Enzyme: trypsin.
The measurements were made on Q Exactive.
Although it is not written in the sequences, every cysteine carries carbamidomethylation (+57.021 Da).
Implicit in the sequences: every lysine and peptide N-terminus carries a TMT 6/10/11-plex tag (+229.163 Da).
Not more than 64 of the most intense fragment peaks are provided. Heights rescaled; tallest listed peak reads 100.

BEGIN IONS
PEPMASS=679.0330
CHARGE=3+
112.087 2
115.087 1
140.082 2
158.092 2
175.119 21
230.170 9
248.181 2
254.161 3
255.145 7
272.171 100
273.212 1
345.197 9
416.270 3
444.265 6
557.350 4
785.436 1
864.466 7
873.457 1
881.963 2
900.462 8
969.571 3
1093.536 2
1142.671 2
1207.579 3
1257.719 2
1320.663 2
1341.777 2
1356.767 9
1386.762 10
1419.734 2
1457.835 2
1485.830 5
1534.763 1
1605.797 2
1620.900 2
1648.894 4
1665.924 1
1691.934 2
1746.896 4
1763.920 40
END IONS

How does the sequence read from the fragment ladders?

For precursor m/z 679.0330 and charge 3+: neutral mass 2034.077 Da.

b series, N-terminal end first, starting from the mass of a proton (1.007):
b1 345.197: +344.190 = D with the terminal +229.16
b2 444.265: +99.068 = V
b3 557.350: +113.085 = L/I
b5 785.436: +228.086 = a gap (could be M + P, or N + N, in either order)
b6 900.462: +115.026 = D
b7 1257.719: +357.257 = K(+229.16)
b8 1386.762: +129.043 = E
b9 1485.830: +99.068 = V
b10 1648.894: +163.064 = Y
b11 1763.920: +115.026 = D
Remaining mass between the last b ion and MH+ - H2O: 253.15 = a gap (could be P + R, in either order)

That gives DVL(228.086 Da)DKEVYD(253.15 Da); these steps do not settle the rest. L stands for leucine or isoleucine, which have the same mass.

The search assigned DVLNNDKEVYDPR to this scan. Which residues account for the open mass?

228.086 = NN (calculated 228.086)
253.15 = PR (calculated 253.154)
The whole peptide comes to 2034.079 Da, against 2034.077 measured.

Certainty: 0.99
Annotation:
- R-NH3 immonium, 112.087
- y1-NH3, 158.092
- y1, 175.119
- cleaved tag, 230.170
- y2-H2O, 254.161
- y2-NH3, 255.145
- y2, 272.171
- b1, 345.197
- a2, 416.270
- b2, 444.265
- b3, 557.350
- b5, 785.436
- b11-H2O++, 873.457
- b6, 900.462
- b7, 1257.719
- b8, 1386.762
- a9, 1457.835
- b9, 1485.830
- a10, 1620.900
- b10, 1648.894
- b11-NH3, 1746.896
- b11, 1763.920